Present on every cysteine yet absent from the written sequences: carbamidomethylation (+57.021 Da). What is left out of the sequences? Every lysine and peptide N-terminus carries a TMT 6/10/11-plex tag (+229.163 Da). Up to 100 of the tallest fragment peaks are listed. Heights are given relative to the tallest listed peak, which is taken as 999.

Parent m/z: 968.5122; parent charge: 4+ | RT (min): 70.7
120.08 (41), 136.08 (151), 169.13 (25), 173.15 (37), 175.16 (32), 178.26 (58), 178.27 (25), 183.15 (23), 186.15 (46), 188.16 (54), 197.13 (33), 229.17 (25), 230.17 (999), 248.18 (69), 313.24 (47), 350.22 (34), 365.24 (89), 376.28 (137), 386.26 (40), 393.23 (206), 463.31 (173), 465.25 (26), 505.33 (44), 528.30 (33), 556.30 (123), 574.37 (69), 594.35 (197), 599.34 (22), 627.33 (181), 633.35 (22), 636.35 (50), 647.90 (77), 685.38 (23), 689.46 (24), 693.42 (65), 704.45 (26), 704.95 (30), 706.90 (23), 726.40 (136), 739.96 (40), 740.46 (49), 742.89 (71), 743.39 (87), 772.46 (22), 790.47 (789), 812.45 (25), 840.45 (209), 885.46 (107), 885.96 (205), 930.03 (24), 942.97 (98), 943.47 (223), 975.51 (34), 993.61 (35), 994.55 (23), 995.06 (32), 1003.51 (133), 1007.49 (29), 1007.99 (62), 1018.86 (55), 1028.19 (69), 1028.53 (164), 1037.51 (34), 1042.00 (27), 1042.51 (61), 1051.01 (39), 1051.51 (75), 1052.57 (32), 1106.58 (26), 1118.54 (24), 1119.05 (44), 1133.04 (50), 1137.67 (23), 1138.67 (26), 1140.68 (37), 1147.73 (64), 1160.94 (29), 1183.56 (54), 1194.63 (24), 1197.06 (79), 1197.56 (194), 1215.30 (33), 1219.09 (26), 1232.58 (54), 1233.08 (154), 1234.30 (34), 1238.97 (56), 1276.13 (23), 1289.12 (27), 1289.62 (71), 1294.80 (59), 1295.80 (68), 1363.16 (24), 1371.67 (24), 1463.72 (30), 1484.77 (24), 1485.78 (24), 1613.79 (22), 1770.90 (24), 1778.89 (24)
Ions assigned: 376.28 [y(1) +K] | 463.31 [y(2) +S] | 594.35 [y(3) +M] | 693.42 [y(4) +V] | 790.47 [y(5) +P] | 1147.73 [y(6) +K] | 574.37 [y(6) 2+] | 1294.80 [y(7) +F] | 647.90 [y(7) 2+] | 704.45 [y(8) 2+ +I] | 739.96 [y(9) 2+ +A] | 393.23 [b(1) +Y] | 556.30 [b(2) +Y] | 627.33 [b(3) +A] | 726.40 [b(4) +V] | 840.45 [b(5) +N] | 1003.51 [b(6) +Y] | 685.38 [b(9) 2+ +PLR] | 1484.77 [b(10) +D] | 742.89 [b(10) 2+] | 885.46 [b(13) 2+ +GID] | 942.97 [b(14) 2+ +D] | 1007.49 [b(15) 2+ +E] | 1051.01 [b(16) 2+ +S] | 1197.06 [b(18) 2+ +YE] | 1232.58 [b(19) 2+ +A] | 1289.12 [b(20) 2+ +I] | 772.46 [y(5)-H2O] | 1042.00 [b(16)-H2O 2+] | 1042.51 [b(16)-NH3 2+] | 365.24 [a(1)] | 528.30 [a(2)] | 599.34 [a(3)] | 812.45 [a(5)] | 975.51 [a(6)] | 169.13 [int PV-CO] | 197.13 [int PV] | 505.33 [int FK] | 689.46 [int AIFK] | 120.08 [imm F] | 136.08 [imm Y] | 230.17 [whole tag] | 704.95 [y(8) 2+ isotope] | 740.46 [y(9) 2+ isotope] | 743.39 [b(10) 2+ isotope] | 885.96 [b(13) 2+ isotope] | 1007.99 [b(15) 2+ isotope] | 1051.51 [b(16) 2+ isotope] | 1197.56 [b(18) 2+ isotope] | 1233.08 [b(19) 2+ isotope] | 1289.62 [b(20) 2+ isotope] | 1295.80 [y(7) isotope] | 1485.78 [b(10) isotope]
Shortlist:
1. YYAVNYPLRDGIDDESYEAIFKPVMSK (99%)
Modifications: only the fixed ones
Monoisotopic mass: 3870.0158 Da
Matched intensity: 75%
Backbone bonds with an ion: 21 of 26
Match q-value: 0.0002
Protein: Histone deacetylase 1 (Hdac1, G3H942)
Protein positions: 221-247
Taxon: Cricetulus griseus
Measured neutral mass: 3870.020 Da
Stretches of unproven order: P7-R9, G11-D13, Y17-E18

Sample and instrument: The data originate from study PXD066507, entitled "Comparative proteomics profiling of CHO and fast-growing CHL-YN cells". The sample under study is from Cricetulus griseus. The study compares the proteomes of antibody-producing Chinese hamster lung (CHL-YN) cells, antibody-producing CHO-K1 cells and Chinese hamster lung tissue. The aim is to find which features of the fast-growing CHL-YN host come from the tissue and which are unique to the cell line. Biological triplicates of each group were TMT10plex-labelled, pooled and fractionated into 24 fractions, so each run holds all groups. Experimental condition: tmt channels: CHO-K1-IgG cells, CHL-YN-IgG cells, lung tissue (triplicates); fraction: 12. Proteins were subjected to digestion with trypsin. Spectra were acquired by HCD fragmentation; the instrument was Orbitrap Fusion Lumos.